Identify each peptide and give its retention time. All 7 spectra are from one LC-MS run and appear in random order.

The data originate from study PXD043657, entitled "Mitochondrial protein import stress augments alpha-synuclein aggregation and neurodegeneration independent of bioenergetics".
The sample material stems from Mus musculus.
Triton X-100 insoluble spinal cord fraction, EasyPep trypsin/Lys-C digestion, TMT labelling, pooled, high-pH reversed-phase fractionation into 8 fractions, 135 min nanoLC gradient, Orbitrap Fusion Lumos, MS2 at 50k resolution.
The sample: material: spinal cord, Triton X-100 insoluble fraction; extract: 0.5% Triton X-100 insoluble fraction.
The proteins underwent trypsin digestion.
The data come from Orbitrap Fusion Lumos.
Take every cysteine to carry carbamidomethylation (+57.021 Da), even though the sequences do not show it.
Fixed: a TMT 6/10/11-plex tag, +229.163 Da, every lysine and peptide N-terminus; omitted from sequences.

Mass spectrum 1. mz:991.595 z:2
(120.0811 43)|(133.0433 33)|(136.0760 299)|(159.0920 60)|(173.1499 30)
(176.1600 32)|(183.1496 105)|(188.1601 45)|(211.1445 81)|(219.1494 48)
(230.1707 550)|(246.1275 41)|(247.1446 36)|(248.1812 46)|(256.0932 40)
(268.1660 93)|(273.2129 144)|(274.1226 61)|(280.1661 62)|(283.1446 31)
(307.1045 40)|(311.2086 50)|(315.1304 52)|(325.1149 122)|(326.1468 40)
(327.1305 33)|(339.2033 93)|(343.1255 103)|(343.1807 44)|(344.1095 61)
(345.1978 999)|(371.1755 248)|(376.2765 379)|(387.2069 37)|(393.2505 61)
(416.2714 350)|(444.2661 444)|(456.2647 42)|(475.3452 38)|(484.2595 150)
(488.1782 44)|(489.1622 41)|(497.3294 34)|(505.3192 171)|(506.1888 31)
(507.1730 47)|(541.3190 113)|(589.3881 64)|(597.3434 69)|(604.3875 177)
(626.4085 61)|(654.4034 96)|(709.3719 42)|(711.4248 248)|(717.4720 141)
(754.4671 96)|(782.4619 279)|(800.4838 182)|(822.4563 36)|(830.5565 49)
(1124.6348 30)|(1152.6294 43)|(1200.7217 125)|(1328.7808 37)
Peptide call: DVPLGAPLCIIVEK
Est. probability: 99%
Annotation: 133.04 -> imm. C(cam) | 183.15 -> internal PL-CO | 211.14 -> internal PL | 230.17 -> tag ion | 246.13 -> internal LC-CO | 268.17 -> internal PLG | 274.12 -> internal LC | 339.20 -> internal PLGA | 345.20 -> b1 | 371.18 -> internal PLC | 376.28 -> y1 | 387.21 -> internal LCI | 416.27 -> a2 | 444.27 -> b2 | 484.26 -> internal PLCI | 505.32 -> y2 | 541.32 -> b3 | 597.34 -> internal PLCII | 604.39 -> y3 | 626.41 -> a4 | 654.40 -> b4 | 711.42 -> b5 | 717.47 -> y4 | 754.47 -> a6 | 782.46 -> b6 | 830.56 -> y5 | 1124.63 -> a9 | 1152.63 -> b9 | 1200.72 -> y8 | 1328.78 -> y10
RT (min): 122.7

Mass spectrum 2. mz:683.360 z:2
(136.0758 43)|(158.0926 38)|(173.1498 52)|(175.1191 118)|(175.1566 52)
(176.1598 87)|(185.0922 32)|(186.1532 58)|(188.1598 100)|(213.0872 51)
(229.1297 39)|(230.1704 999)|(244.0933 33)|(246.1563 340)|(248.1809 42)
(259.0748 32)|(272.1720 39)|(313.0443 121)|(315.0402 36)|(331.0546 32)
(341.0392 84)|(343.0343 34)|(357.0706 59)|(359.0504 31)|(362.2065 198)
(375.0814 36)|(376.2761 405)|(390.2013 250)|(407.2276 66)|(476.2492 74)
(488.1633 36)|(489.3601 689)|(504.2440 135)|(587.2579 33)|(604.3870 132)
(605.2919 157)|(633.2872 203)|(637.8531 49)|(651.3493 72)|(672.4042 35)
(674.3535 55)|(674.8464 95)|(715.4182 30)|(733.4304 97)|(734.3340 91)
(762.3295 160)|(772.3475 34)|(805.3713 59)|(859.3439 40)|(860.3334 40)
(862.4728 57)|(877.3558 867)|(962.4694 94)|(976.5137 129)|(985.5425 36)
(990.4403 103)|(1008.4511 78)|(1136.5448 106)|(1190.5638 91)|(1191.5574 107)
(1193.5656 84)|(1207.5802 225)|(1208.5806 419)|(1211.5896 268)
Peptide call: CNEEDLK
Est. probability: 99%
Annotation: 230.17 -> tag ion | 244.09 -> internal NE | 362.21 -> a1 | 376.28 -> y1 | 390.20 -> b1 | 476.25 -> a2 | 488.16 -> internal NEED | 489.36 -> y2 | 504.24 -> b2 | 604.39 -> y3 | 605.29 -> a3 | 633.29 -> b3 | 674.35 -> p-H2O++ | 674.85 -> p-NH3++ | 715.42 -> y4-H2O | 733.43 -> y4 | 734.33 -> a4 | 762.33 -> b4 | 859.34 -> b5-H2O | 860.33 -> b5-NH3 | 862.47 -> y5 | 877.36 -> b5 | 976.51 -> y6 | 990.44 -> b6
RT (min): 47.1

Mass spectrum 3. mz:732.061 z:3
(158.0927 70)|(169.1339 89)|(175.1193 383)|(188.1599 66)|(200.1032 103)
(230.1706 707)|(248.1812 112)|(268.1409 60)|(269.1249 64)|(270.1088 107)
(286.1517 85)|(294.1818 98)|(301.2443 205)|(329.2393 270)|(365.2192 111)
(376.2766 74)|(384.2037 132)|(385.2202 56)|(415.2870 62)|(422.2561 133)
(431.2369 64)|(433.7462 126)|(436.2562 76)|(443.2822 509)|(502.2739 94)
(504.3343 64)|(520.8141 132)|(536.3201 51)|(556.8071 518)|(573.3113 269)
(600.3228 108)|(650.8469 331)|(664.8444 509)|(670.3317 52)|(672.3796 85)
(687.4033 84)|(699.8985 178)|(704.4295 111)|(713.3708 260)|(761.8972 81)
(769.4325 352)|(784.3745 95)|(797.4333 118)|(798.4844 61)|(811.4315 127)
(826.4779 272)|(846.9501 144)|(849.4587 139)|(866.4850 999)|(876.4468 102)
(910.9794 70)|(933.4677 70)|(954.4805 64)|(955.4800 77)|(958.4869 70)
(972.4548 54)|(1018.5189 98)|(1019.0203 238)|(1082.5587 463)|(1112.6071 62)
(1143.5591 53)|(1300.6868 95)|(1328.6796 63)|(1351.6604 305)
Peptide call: VNPFRPGDSEPPVAAGAQR
Est. probability: 99%
Annotation: 158.09 -> y1-NH3 | 175.12 -> y1 | 200.10 -> internal AQ | 230.17 -> tag ion | 270.11 -> internal PGD | 286.15 -> y2-NH3 | 294.18 -> internal PPV | 301.24 -> a1 | 329.24 -> b1 | 365.22 -> internal PPVA | 385.22 -> y8++ | 415.29 -> a2 | 422.26 -> b5++ | 431.24 -> y4 | 433.75 -> y9++ | 436.26 -> internal PPVAA | 443.28 -> b2 | 502.27 -> y5 | 556.81 -> b8++ | 573.31 -> y6 | 600.32 -> b9++ | 664.84 -> b10++ | 670.33 -> internal PFRPGD | 672.38 -> y7 | 687.40 -> b4 | 713.37 -> b11++ | 761.90 -> b12++ | 769.43 -> y8 | 811.43 -> b13++ | 826.48 -> b5-NH3 | 846.95 -> b14++ | 849.46 -> y9-NH3 | 866.49 -> y9 | 876.45 -> y17++ | 910.98 -> b16++ | 933.47 -> y18++ | 1082.56 -> y11 | 1112.61 -> b8 | 1300.69 -> a10 | 1328.68 -> b10 | 1351.66 -> y14
RT (min): 76.6

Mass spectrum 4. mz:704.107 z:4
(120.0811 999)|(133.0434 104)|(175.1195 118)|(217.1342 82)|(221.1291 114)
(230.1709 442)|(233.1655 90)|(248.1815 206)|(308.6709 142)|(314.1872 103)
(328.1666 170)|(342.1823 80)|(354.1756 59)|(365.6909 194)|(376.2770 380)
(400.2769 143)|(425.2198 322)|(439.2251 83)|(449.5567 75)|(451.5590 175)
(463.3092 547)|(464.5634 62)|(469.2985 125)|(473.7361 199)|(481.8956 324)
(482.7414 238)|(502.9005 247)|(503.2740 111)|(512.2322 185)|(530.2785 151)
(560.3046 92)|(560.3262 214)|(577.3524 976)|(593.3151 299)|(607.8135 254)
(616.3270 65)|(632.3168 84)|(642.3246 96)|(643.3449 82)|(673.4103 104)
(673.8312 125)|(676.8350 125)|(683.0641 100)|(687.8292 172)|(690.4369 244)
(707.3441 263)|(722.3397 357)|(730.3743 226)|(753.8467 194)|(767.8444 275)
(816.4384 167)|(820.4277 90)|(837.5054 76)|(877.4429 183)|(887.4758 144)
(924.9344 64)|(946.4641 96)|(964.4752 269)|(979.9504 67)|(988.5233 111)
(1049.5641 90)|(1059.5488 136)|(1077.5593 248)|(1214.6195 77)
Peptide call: FSEHFSIHCCPPFTFLNSK
Est. probability: 99%
Annotation: 120.08 -> imm. F | 133.04 -> imm. C(cam) | 230.17 -> tag ion | 342.18 -> internal PPF | 365.69 -> b4++ | 376.28 -> y1 | 439.23 -> b5++ | 463.31 -> y2 | 473.74 -> b6-H2O++ | 482.74 -> b6++ | 512.23 -> b10+++ | 530.28 -> b7-H2O++ | 560.33 -> y3-NH3 | 577.35 -> y3 | 593.32 -> b3 | 607.81 -> b8++ | 673.41 -> y4-NH3 | 687.83 -> b9++ | 690.44 -> y4 | 730.37 -> b4 | 767.84 -> b10++ | 837.51 -> y5 | 877.44 -> b5 | 946.46 -> b6-H2O | 964.48 -> b6 | 979.95 -> b14-H2O++ | 1049.56 -> a7 | 1059.55 -> b7-H2O | 1077.56 -> b7 | 1214.62 -> b8
Apparently also in the isolation window: AVCM(ox)LSNTTAIAEAWAR (3+), giving 175.12 -> y1 | 400.28 -> b2 | 503.27 -> y4 | 560.30 -> b3 | 632.32 -> y5 | 707.34 -> b4 | 816.44 -> y7 | 820.43 -> b5 | 887.48 -> y8 | 988.52 -> y9
RT (min): 101.9

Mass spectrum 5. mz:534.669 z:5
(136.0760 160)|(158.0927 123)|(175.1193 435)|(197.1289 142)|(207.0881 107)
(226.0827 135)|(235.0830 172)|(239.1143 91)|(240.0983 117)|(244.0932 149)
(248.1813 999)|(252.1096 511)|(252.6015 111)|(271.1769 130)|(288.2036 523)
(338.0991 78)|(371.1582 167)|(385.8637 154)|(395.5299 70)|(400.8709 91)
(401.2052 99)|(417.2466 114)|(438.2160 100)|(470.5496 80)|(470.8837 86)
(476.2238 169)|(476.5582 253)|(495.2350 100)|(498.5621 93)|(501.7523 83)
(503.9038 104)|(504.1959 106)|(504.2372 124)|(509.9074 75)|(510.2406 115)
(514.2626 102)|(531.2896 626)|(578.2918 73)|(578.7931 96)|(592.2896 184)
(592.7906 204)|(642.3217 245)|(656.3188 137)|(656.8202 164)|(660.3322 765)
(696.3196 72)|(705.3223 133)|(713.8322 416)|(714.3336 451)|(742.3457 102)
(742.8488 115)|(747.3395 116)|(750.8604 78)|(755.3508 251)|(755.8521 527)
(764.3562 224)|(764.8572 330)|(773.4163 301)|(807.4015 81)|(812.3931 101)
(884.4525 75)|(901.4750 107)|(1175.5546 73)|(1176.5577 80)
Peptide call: HNHDLSSYQDTIQQLENELR
Est. probability: 99%
Annotation: 136.08 -> imm. Y | 158.09 -> y1-NH3 | 175.12 -> y1 | 244.09 -> internal QD | 252.11 -> internal NH | 271.18 -> y2-NH3 | 288.20 -> y2 | 417.25 -> y3 | 476.22 -> b10+++ | 476.56 -> b10+++ isotope | 501.75 -> b7-H2O++ | 509.91 -> b11+++ | 510.24 -> b11+++ isotope | 514.26 -> y4-NH3 | 531.29 -> y4 | 592.29 -> b8++ | 592.79 -> b8++ isotope | 642.32 -> y5-H2O | 656.32 -> b9++ | 656.82 -> b9++ isotope | 660.33 -> y5 | 705.32 -> b10-NH3++ | 713.83 -> b10++ | 714.33 -> b10++ isotope | 755.35 -> b11-H2O++ | 764.36 -> b11++ | 764.86 -> b11++ isotope | 773.42 -> y6 | 812.39 -> b12-NH3++ | 884.45 -> y7-NH3 | 901.48 -> y7
RT (min): 97.4

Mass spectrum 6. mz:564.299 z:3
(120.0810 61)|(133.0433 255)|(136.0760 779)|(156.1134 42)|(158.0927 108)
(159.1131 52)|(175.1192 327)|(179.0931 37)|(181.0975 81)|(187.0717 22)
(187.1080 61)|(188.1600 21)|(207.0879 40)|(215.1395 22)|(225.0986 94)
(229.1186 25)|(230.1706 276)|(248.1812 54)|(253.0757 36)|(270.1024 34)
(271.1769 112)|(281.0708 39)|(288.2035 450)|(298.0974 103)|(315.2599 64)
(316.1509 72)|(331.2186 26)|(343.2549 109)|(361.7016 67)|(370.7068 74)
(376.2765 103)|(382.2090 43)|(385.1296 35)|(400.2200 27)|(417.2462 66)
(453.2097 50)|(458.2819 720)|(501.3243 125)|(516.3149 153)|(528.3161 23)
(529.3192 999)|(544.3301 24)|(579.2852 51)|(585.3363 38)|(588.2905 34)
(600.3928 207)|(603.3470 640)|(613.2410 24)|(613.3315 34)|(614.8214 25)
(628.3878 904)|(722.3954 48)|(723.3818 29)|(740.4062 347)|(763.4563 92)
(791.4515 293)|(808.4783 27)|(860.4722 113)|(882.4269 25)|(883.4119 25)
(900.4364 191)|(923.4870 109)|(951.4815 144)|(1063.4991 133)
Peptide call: IDAVYCHSVELR
Est. probability: 99%
Annotation: 133.04 -> imm. C(cam) | 136.08 -> imm. Y | 158.09 -> y1-NH3 | 159.11 -> internal SV-CO | 175.12 -> y1 | 187.07 -> internal DA | 187.11 -> internal SV | 207.09 -> internal HS-H2O | 225.10 -> internal HS | 229.12 -> internal VE | 230.17 -> tag ion | 270.10 -> internal CH-CO | 271.18 -> y2-NH3 | 288.20 -> y2 | 298.10 -> internal CH | 315.26 -> a1 | 316.15 -> internal SVE | 343.25 -> b1 | 361.70 -> y6-H2O++ | 370.71 -> y6++ | 385.13 -> internal CHS | 400.22 -> y3-NH3 | 417.25 -> y3 | 453.21 -> internal HSVE | 458.28 -> b2 | 501.32 -> a3 | 516.31 -> y4 | 529.32 -> b3 | 579.29 -> b8-H2O++ | 585.34 -> y5-H2O | 588.29 -> b8++ | 600.39 -> a4 | 603.35 -> y5 | 628.39 -> b4 | 722.40 -> y6-H2O | 723.38 -> y6-NH3 | 740.41 -> y6 | 763.46 -> a5 | 791.45 -> b5 | 882.43 -> y7-H2O | 883.41 -> y7-NH3 | 900.44 -> y7 | 923.49 -> a6 | 951.48 -> b6 | 1063.50 -> y8
RT (min): 81.1

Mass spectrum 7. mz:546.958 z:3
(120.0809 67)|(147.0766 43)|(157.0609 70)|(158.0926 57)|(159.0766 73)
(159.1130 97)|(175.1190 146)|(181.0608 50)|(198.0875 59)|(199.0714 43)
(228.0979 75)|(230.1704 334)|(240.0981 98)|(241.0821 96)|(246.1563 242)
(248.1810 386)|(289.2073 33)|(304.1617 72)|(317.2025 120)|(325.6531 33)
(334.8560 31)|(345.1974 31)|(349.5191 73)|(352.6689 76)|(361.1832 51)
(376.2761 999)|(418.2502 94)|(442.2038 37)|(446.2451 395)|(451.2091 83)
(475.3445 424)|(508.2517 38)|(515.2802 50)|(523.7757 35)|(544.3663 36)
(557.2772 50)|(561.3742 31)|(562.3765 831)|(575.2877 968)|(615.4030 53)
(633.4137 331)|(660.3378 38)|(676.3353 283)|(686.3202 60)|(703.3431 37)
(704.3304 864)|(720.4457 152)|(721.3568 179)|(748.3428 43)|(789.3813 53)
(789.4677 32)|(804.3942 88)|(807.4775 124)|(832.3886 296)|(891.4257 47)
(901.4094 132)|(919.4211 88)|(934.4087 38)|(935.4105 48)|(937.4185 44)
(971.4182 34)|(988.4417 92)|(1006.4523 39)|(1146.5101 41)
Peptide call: SEEEQSSASVK
Est. probability: 99%
Annotation: 159.08 -> internal SA | 230.17 -> tag ion | 289.21 -> a1 | 317.20 -> b1 | 376.28 -> y1 | 418.25 -> a2 | 446.25 -> b2 | 475.34 -> y2 | 544.37 -> y3-H2O | 557.28 -> b3-H2O | 562.38 -> y3 | 575.29 -> b3 | 615.40 -> y4-H2O | 633.41 -> y4 | 676.34 -> a4 | 686.32 -> b4-H2O | 704.33 -> b4 | 720.45 -> y5 | 789.47 -> y6-H2O | 804.39 -> a5 | 807.48 -> y6 | 832.39 -> b5 | 891.43 -> a6 | 901.41 -> b6-H2O | 919.42 -> b6 | 988.44 -> b7-H2O | 1006.45 -> b7 | 1146.51 -> b9-H2O
RT (min): 34.6